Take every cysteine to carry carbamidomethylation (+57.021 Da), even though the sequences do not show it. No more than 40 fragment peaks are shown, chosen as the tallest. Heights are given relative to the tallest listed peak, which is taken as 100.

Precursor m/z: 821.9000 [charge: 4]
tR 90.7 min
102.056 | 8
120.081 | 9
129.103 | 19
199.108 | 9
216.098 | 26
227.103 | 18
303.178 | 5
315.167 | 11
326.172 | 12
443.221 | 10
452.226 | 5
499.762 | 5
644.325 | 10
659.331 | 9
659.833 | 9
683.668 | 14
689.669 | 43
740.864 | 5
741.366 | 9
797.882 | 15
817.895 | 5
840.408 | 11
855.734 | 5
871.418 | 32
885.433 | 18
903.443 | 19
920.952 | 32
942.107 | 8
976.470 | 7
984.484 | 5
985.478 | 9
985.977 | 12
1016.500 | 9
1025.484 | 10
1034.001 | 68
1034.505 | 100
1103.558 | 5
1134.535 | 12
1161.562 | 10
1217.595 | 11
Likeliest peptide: ATDKDITGTLSNPEVFNYGVETHEAYKQR with an M+1 precursor, moderate, 80%; ATDKDITGTLSN(deam)PEVFNYGVETHEAYKQR, very weak, 10%
The 1 Da shift has two readings: isotope or deamidation.
Organism: Homo sapiens | Observed mass: 3283.571 Da (M+1 peak)
Assignments for the first candidate: 102.056 -> immonium E, 120.081 -> immonium F, 199.108 -> int. PE-CO, 227.103 -> int. PE, 303.178 -> y2, 315.167 -> int. LSN, 326.172 -> int. PEV, 443.221 -> b9-H2O++, 452.226 -> b9++, 499.762 -> b10-H2O++, 644.325 -> b6, 659.331 -> y11++, 659.833 -> y11++ isotope, 689.669 -> y17+++, 740.864 -> y12++, 741.366 -> y12++ isotope, 797.882 -> y13++, 871.418 -> y14++, 885.433 -> b9-H2O, 903.443 -> b9, 920.952 -> y15++, 976.470 -> y16-H2O++, 985.478 -> y16++, 985.977 -> y16++ isotope, 1025.484 -> y17-NH3++, 1034.001 -> y17++, 1034.505 -> y17++ isotope, 1103.558 -> b11, 1134.535 -> y19++, 1161.562 -> y9, 1217.595 -> b12

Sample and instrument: The sample material stems from Homo sapiens. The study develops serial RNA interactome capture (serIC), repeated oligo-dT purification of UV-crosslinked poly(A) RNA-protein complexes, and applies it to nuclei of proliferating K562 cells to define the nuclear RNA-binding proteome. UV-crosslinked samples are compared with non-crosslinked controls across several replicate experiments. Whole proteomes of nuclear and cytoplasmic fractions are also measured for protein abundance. The sample: strain: K562; material: cytoplasmic fraction; extract: total protein; method: nanoLC-MS/MS Q Exactive Plus, data-dependent. Proteins were proteolysed with trypsin. Frag. method: HCD.